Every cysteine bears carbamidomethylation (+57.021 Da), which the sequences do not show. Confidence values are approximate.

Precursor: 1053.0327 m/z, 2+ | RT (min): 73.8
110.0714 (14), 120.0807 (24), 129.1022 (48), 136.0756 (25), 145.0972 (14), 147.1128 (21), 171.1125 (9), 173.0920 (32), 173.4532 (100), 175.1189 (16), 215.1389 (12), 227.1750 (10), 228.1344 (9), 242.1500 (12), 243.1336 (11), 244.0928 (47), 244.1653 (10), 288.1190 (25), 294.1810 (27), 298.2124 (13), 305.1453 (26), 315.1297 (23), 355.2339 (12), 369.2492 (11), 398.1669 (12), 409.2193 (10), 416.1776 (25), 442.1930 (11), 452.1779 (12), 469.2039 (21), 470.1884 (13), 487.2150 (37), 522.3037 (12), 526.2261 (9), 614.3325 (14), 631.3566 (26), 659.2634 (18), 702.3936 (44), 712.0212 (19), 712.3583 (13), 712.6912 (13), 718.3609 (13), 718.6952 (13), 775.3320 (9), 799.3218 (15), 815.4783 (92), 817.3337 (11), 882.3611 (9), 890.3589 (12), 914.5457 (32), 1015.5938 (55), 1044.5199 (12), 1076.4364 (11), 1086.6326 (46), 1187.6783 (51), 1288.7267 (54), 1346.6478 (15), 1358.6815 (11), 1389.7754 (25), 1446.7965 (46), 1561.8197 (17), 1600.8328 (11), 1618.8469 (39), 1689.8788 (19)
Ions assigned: 147.11 is y_1+; 294.18 is y_2+; 631.36 is y_5+; 702.39 is y_6+; 815.48 is y_7+; 914.55 is y_8+; 1015.59 is y_9+; 1086.63 is y_10+; 1187.68 is y_11+; 1288.73 is y_12+; 1389.78 is y_13+; 1446.80 is y_14+; 1561.82 is y_15+; 1618.85 is y_16+; 1689.88 is y_17+; 173.09 is b_2+; 288.12 is b_3+; 416.18 is b_4+; 487.22 is b_5+; 659.26 is b_7+; 817.33 is b_9+; 129.10 is y_1-H2O+; 614.33 is y_5-NH3+; 1600.83 is y_16-H2O+; 398.17 is b_4-H2O+; 469.20 is b_5-H2O+; 470.19 is b_5-NH3+; 526.23 is b_6-H2O+; 799.32 is b_9-H2O+; 145.10 is a_2+; 1044.52 is precursor-NH3++; 244.09 is internal-DQ; 315.13 is internal-ADQ; 409.22 is internal-LAH[Oxidation]A; 110.07 is Imm-H; 120.08 is Imm-F
Best match: TADQAGDGTTTATVLAH[Oxidation]AIFK [0.70]; else another sequence or form [0.30]

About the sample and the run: Species in the dataset: Sulfurospirillum multivorans and Sulfurospirillum cavolei NBRC 109482. Digested with trypsin. Acquisition: HCD on Orbitrap Fusion.